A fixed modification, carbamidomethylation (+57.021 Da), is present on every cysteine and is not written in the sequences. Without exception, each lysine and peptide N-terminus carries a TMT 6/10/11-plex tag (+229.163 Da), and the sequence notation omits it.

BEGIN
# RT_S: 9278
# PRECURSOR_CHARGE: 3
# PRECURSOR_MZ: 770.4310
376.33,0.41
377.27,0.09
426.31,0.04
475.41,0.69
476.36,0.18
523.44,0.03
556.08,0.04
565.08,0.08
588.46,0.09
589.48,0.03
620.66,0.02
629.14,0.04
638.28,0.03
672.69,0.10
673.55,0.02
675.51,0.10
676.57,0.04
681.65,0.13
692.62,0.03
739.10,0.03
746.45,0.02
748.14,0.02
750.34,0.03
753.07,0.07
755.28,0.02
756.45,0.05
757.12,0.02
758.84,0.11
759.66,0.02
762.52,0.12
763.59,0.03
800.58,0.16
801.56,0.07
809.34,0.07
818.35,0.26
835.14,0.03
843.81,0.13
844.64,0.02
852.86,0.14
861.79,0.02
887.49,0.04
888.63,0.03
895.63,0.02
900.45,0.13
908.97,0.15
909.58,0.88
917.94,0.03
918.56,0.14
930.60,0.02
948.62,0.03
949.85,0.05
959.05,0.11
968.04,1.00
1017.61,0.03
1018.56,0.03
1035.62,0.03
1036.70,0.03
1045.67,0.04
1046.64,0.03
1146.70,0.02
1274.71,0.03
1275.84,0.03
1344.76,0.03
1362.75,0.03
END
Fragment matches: 376.33 y(1) | 475.41 y(2) | 588.46 y(3) | 675.51 y(4) | 762.52 y(5) | 948.62 y(6) | 1035.62 y(7) | 426.31 b(2) | 800.58 b(6) | 887.49 b(7) | 1045.67 b(9) | 523.44 b(9)++ | 1274.71 b(11) | 681.65 b(12)++ | 818.35 b(14)++ | 930.60 y(6)-H2O | 746.45 y(12)-H2O++ | 1344.76 b(12)-NH3 | 672.69 b(12)-H2O++ | 908.97 b(16)-H2O++ | 377.27 y(1) isotope | 476.36 y(2) isotope | 589.48 y(3) isotope | 676.57 y(4) isotope | 763.59 y(5) isotope | 801.56 b(6) isotope | 888.63 b(7) isotope | 1046.64 b(9) isotope | 1275.84 b(11) isotope
Top candidate: PVSSTVSGTTQSWSSLVK
Probability correct: 0.99
Mods: only the fixed ones
Monoisotopic mass: 2308.2680 Da
Error: +1.4 ppm
Protein: E3 ubiquitin-protein ligase HECTD1 (HECTD1, Q9ULT8)
Position in protein: 1348-1365

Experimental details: The sample was taken from Homo sapiens. Recorded for this sample: run type: fraction series; strain: Jurkat; material: cells; health: T-cell acute lymphoblastic leukemia cell line; time: 4 hours; tmt channels: vehicle (DMSO) x3, ALV1 1 µM, ALV2 1 µM; fraction: 13. Proteins were cut into peptides with trypsin. Acquisition: CID on Orbitrap Fusion Lumos. Fragment tolerance: 0.5 m/z.